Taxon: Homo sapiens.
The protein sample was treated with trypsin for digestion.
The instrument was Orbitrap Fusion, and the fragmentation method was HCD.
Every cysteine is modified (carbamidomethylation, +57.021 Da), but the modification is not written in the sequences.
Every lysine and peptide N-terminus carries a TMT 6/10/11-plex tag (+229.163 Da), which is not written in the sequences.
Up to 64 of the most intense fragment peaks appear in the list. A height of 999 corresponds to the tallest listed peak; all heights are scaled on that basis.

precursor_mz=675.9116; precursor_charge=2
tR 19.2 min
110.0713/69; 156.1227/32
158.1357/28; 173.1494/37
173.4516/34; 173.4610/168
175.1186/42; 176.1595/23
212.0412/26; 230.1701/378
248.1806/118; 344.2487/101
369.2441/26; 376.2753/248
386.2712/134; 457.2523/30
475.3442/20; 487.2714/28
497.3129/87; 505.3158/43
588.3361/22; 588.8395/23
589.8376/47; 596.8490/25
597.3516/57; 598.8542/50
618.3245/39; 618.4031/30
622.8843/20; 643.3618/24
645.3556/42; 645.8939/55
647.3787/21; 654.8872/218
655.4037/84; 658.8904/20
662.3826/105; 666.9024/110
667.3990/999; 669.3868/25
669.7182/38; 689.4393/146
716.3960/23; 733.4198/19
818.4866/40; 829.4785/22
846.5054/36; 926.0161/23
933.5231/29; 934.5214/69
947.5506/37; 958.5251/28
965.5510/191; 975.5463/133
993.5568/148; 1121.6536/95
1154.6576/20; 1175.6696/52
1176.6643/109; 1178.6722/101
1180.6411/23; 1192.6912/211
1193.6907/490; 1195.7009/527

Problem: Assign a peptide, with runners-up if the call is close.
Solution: {"RFEALEK": "99%"}

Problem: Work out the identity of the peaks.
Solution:
- 667.3990: p-NH3^2
- 230.1701: cleaved tag
- 376.2753: y1
- 965.5510: y6
- 689.4393: y4
- 386.2712: b1
- 975.5463: b6
- 666.9024: p-H2O^2
- 662.3826: b3
- 505.3158: y2
- 645.3556: b3-NH3
- 818.4866: y5
- 947.5506: a6
- 846.5054: b5
- 618.4031: y3
- 958.5251: b6-NH3
- 716.3960: b4-NH3
- 829.4785: b5-NH3
- 733.4198: b4